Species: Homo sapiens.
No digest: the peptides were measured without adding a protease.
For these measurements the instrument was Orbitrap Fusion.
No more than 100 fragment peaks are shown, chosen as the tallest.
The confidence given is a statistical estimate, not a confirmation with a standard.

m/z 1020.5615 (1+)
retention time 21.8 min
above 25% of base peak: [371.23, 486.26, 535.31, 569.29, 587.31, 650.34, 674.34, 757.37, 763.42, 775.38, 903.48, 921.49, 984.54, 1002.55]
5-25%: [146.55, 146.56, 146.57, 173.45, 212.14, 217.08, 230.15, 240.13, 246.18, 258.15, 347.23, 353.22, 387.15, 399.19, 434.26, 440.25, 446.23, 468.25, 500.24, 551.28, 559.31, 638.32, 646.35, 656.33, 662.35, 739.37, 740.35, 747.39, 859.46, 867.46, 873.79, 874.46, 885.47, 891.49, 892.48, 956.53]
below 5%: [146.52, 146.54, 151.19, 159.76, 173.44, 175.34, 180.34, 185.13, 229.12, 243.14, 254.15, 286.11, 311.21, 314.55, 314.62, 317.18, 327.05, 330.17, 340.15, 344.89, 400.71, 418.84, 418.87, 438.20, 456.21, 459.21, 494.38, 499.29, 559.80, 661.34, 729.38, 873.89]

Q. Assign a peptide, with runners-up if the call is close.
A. KEIDTSTKV
Posterior probability: 0.99

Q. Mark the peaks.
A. {"903.48": "b8", "1002.55": "prec-H2O", "587.31": "b5", "486.26": "b4", "535.31": "y5", "775.38": "b7", "650.34": "y6", "674.34": "b6", "763.42": "y7", "757.37": "b7-H2O", "371.23": "b3", "569.29": "b5-H2O", "230.15": "a2", "656.33": "b6-H2O", "559.31": "a5", "646.35": "a6", "246.18": "y2", "258.15": "b2", "885.47": "b8-H2O", "434.26": "y4", "747.39": "a7", "874.46": "y8-H2O", "468.25": "b4-H2O", "347.23": "y3", "217.08": "internal DT", "330.17": "internal IDT", "459.21": "internal EIDT", "229.12": "internal ID", "243.14": "internal EI", "317.18": "internal STK"}

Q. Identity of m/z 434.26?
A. The m/z 434.26 peak is y4, meaning the last 4 residues (STKV), charge 1+.

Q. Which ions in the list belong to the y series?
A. y2, y3, y4, y5, y6 and y7.

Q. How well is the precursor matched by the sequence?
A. Theoretical m/z 1020.5572; mass error +4.2 ppm.